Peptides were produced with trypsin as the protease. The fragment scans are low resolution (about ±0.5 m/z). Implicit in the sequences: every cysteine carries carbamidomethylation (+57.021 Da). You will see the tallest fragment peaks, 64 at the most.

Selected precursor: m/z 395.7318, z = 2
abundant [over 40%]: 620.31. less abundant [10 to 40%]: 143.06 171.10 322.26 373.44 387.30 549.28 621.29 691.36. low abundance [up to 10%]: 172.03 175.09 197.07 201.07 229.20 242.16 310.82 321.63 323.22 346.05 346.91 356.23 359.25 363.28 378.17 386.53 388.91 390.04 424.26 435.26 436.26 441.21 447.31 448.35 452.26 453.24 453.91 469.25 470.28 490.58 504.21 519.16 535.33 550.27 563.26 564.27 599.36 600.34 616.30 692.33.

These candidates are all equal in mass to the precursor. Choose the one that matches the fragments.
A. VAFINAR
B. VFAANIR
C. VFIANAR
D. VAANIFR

D
b and y ions matched in the spectrum: 7 for A, 5 for B, 4 for C and 13 for D.

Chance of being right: 99%
Peaks accounted for: y5 620.31; y5 13C 621.29; b2 171.10; y2 322.26; y4 549.28; y6 691.36; a2 143.06; parent-H2O^2 386.53; b5-NH3 452.26; y3 435.26; b3 242.16; b5 469.25; y5^2 310.82; y6 13C 692.33; b4 356.23; y4 13C 550.27; y1 175.09; b6-NH3 599.36; b5-NH3 13C 453.24; y3 13C 436.26; b5 13C 470.28